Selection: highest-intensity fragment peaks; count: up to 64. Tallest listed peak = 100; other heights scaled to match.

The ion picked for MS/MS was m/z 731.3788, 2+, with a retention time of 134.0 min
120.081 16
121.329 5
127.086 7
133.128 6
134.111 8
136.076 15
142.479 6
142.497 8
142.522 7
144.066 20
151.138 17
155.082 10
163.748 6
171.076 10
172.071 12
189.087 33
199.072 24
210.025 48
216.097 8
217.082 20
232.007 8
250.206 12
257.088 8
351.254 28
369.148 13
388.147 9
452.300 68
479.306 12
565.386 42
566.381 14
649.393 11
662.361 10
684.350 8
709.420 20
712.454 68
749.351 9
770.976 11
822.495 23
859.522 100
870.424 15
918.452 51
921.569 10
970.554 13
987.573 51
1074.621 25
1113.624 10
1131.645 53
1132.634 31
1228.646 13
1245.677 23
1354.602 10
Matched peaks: 151.138 y1; 250.206 y2; 351.254 y3; 452.300 y4; 565.386 y5; 712.454 y6; 859.522 y7; 987.573 y8; 1074.621 y9; 1131.645 y10; 1245.677 y11; 217.082 b2; 388.147 b4; 133.128 y1-H2O; 134.111 y1-NH3; 970.554 y8-NH3; 1113.624 y10-H2O; 1228.646 y11-NH3; 199.072 b2-H2O; 189.087 a2; 172.071 int. NG; 216.097 int. TN; 120.081 imm(F)
Proposed sequence: DTNGSQFFITTVK[Label:2H(4)]
Confidence: 99%
Mods: a SILAC label on K13
Formula: C65H96[2H]4N16O22
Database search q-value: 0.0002
Protein match: Peptidyl-prolyl cis-trans isomerase B (PPIB, P23284)
Protein's organism: Homo sapiens
Precursor neutral mass: 1460.743 Da
Order not fixed by the main ion series: D1-T2

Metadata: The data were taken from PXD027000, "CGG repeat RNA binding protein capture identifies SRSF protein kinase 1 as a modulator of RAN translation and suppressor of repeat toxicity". The sample was sourced from Homo sapiens. The sample: strain: HEK293T; material: cells; extract: FLAG pull-down of PP7-tagged RNA. Digestion of the proteins employed trypsin. Note that the data were acquired on Orbitrap Fusion with HCD fragmentation.